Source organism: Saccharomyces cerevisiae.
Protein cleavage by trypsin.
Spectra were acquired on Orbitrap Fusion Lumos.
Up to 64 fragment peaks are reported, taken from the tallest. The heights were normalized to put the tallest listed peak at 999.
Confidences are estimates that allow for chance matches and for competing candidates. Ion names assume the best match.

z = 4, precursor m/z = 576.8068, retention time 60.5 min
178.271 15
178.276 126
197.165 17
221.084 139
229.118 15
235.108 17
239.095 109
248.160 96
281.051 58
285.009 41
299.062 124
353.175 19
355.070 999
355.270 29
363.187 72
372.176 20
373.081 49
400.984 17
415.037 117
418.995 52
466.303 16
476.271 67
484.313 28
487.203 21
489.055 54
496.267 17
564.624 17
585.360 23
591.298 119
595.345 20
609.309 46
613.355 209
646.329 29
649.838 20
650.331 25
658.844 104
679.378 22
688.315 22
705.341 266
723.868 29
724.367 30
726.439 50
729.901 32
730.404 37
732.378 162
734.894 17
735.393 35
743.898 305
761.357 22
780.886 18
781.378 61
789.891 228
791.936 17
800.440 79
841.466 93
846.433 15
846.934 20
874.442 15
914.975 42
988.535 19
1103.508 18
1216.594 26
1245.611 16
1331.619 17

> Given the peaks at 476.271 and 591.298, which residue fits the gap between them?
That is a gap of 115.027, so it matches aspartate (D) (residue mass 115.027).

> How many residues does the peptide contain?
It contains 19 residues.

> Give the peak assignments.
ion	m/z
y2	248.160
y3	363.187
y4	476.271
y5	591.298
y6	705.341
y6++	353.175
y10++	609.309
y11++	658.844
y12++	732.378
y13++	789.891
y14++	846.433
y14+++	564.624
b3	355.270
b4	484.313
b5	613.355
b6	726.439
b7	841.466
b8	988.535
b11++	679.378
b12++	743.898
b12+++	496.267
b13++	800.440
b15++	914.975
y6-NH3	688.315
y11-H2O++	649.838
y11-NH3++	650.331
y12-NH3++	723.868
y13-H2O++	780.886
y13-NH3++	781.378
b4-H2O	466.303
b5-H2O	595.345
b12-H2O++	734.894
a5	585.360
internal LD	229.118
internal LEE	372.176
internal EELD	487.203
y12-NH3++ iso1	724.367
y14++ iso1	846.934

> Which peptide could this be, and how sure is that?
KILEELDFVRNELNDIDTK, 99%